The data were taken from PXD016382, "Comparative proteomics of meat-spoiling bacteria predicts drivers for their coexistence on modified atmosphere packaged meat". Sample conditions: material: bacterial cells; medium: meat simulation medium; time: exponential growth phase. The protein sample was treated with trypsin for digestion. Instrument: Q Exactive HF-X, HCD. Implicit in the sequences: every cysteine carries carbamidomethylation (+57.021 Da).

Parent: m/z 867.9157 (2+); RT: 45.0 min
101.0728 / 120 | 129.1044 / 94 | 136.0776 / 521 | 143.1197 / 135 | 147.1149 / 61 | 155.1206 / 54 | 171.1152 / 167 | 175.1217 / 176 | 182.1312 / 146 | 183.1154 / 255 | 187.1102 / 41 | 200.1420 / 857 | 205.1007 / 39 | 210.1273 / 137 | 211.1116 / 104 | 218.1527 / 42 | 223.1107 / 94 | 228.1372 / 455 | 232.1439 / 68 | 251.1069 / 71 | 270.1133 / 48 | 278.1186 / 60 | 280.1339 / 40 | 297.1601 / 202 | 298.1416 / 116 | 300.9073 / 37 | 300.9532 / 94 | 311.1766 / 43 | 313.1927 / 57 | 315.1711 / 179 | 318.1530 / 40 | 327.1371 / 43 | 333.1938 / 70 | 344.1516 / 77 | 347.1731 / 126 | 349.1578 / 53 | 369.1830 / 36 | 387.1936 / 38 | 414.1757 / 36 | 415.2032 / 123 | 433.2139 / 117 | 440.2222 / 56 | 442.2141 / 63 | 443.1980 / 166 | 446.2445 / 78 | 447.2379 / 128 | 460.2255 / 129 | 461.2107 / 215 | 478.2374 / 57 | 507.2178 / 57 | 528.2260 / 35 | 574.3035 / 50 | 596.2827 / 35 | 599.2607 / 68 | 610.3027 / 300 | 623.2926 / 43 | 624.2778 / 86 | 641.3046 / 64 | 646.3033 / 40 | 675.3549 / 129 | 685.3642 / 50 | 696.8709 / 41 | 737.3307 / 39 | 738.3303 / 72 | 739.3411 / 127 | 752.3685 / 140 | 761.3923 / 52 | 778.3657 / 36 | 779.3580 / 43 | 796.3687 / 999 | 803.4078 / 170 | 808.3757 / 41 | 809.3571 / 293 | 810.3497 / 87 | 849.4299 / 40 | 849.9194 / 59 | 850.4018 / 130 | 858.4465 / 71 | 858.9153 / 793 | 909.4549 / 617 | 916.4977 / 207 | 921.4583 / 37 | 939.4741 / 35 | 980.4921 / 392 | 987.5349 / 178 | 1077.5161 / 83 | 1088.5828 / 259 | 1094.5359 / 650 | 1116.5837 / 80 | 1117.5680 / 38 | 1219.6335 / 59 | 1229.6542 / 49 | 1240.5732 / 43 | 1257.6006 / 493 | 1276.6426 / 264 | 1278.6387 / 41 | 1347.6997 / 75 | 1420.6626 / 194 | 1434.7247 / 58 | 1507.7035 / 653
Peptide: QVSYYNALGEYNTGR
Confidence in the match: high, 99%
Runners-up: none close
Theoretical neutral mass: 1733.8009 Da; Precursor mass error: +9.2 ppm; Matched intensity: 67%; Cleavages seen: 13 of 14; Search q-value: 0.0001; From protein: Polysaccharide biosynthesis protein (RAK27_15435, A0AAW9JU13); Precursor neutral mass: 1733.817 Da; Order not shown by the fragments: Q1-V2
Fragment assignments: 175.1217 -> y1, 232.1439 -> y2, 333.1938 -> y3, 447.2379 -> y4, 610.3027 -> y5, 739.3411 -> y6, 796.3687 -> y7, 909.4549 -> y8, 980.4921 -> y9, 1094.5359 -> y10, 1257.6006 -> y11, 1420.6626 -> y12, 1507.7035 -> y13, 228.1372 -> b2, 315.1711 -> b3, 478.2374 -> b4, 641.3046 -> b5, 939.4741 -> b8, 778.3657 -> y7-H2O, 1077.5161 -> y10-NH3, 1240.5732 -> y11-NH3, 210.1273 -> b2-H2O, 211.1116 -> b2-NH3, 297.1601 -> b3-H2O, 298.1416 -> b3-NH3, 460.2255 -> b4-H2O, 461.2107 -> b4-NH3, 623.2926 -> b5-H2O, 624.2778 -> b5-NH3, 737.3307 -> b6-H2O, 808.3757 -> b7-H2O, 809.3571 -> b7-NH3, 921.4583 -> b8-H2O, 101.0728 -> a1, 200.1420 -> a2, 858.9153 -> precursor-H2O^2, 187.1102 -> VS internal, 223.1107 -> SY-CO internal, 251.1069 -> SY internal, 278.1186 -> YN internal, 327.1371 -> YY internal, 349.1578 -> YNA internal, 136.0776 -> Y immonium
Probably co-isolated: AVESAGMTALQTQVGDR/2 at m/z 867.44, with 171.1152 -> b2, 347.1731 -> y3, 387.1936 -> b4, 446.2445 -> y4, 574.3035 -> y5, 675.3549 -> y6, 803.4078 -> y7, 916.4977 -> y8, 987.5349 -> y9, 1088.5828 -> y10, 1219.6335 -> y11, 1276.6426 -> y12, 1434.7247 -> y14